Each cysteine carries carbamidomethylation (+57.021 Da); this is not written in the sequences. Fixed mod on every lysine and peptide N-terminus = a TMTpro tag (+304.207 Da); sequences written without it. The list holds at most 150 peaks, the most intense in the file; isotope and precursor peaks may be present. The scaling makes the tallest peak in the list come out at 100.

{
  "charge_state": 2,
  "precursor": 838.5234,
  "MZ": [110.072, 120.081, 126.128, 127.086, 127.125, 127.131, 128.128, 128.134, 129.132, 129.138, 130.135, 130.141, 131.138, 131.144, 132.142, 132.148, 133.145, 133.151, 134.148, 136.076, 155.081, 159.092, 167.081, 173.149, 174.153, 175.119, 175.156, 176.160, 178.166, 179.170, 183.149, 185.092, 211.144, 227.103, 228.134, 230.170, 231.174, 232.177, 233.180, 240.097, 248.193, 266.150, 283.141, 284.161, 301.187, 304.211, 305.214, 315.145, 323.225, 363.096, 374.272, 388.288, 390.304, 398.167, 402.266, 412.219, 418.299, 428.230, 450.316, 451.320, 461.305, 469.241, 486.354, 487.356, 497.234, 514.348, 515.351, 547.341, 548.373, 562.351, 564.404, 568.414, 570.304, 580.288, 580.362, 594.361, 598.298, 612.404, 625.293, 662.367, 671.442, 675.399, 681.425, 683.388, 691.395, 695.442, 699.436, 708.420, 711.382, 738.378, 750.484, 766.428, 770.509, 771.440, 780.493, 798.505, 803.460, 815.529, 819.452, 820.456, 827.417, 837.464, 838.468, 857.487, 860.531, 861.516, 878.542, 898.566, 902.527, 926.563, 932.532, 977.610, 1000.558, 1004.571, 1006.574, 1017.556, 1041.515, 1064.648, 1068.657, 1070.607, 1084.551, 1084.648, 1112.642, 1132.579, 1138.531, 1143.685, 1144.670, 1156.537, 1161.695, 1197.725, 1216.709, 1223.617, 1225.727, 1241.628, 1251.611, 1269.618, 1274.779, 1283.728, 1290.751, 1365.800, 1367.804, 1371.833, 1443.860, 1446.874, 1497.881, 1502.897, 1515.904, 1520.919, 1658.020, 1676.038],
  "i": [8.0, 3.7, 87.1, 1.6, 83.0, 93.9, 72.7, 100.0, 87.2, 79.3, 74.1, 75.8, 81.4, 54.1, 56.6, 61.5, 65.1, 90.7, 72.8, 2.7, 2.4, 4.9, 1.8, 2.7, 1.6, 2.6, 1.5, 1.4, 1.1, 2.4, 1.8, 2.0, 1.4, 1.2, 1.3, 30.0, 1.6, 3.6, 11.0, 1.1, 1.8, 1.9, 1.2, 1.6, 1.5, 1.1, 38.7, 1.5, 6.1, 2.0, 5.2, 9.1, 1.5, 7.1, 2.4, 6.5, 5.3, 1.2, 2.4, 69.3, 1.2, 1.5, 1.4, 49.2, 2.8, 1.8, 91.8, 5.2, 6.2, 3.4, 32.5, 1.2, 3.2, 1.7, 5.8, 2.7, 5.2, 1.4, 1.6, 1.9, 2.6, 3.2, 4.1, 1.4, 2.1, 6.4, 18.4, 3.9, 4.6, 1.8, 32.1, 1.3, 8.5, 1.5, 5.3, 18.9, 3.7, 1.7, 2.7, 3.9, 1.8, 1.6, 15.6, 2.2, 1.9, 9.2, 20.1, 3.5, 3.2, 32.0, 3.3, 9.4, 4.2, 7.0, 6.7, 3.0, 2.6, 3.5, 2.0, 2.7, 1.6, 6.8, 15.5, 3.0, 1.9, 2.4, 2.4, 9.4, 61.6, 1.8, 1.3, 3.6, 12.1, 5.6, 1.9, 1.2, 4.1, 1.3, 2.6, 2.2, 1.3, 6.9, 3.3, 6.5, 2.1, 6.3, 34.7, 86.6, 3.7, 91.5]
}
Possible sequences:
#1 PLPSVQWLK: 0.99
Intensity explained: 82%; From protein: Titin (TTN, A0A9F5I8Y1); Protein positions: 21865-21873; Species: Python bivittatus; Precursor neutral mass: 1675.032 Da; Order not shown by the fragments: none
Assigned peaks:
y1: 451.320
y2: 564.404
y3: 750.484
y4: 878.542
y5: 977.610
y6: 1064.648
y7: 1161.695
y8: 1274.779
b1: 402.266
b2: 515.351
b3: 612.404
b4: 699.436
b5: 798.505
b6: 926.563
b7: 1112.642
b8: 1225.727
y4-H2O: 860.531
y4-NH3: 861.516
y7-H2O: 1143.685
y7-NH3: 1144.670
b4-H2O: 681.425
b5-H2O: 780.493
a1: 374.272
a2: 487.356
a4: 671.442
a5: 770.509
a6: 898.566
a7: 1084.648
a8: 1197.725
prec: 1676.038
int. PS-H2O: 167.081
int. LP-CO: 183.149
int. PS: 185.092
int. LP: 211.144
int. VQ: 228.134
int. PSV-H2O: 266.150
int. PSV: 284.161
int. QW: 315.145
int. PSVQ: 412.219
int. QWL: 428.230
int. PSVQW: 598.298
int. PSVQWL: 711.382
W immonium: 159.092
intact tag: 305.214
reporter ion: 126.128
reporter ion: 127.125
reporter ion: 127.131
reporter ion: 128.128
reporter ion: 128.134
reporter ion: 129.132
reporter ion: 129.138
reporter ion: 130.135
reporter ion: 130.141
reporter ion: 131.138
reporter ion: 131.144
reporter ion: 132.142
reporter ion: 132.148
reporter ion: 133.145
reporter ion: 133.151
reporter ion: 134.148

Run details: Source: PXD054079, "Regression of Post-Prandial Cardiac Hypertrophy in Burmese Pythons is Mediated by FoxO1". The sample analysed here came from Python bivittatus. Sample details: material: heart ventricle tissue; mixed: pooled feeding timepoints (TMT multiplex). Digestion was done with trypsin. What were the spectra measured on? Q Exactive HF-X. Where isotope peaks gave a fragment's charge, it was converted to its singly charged m/z.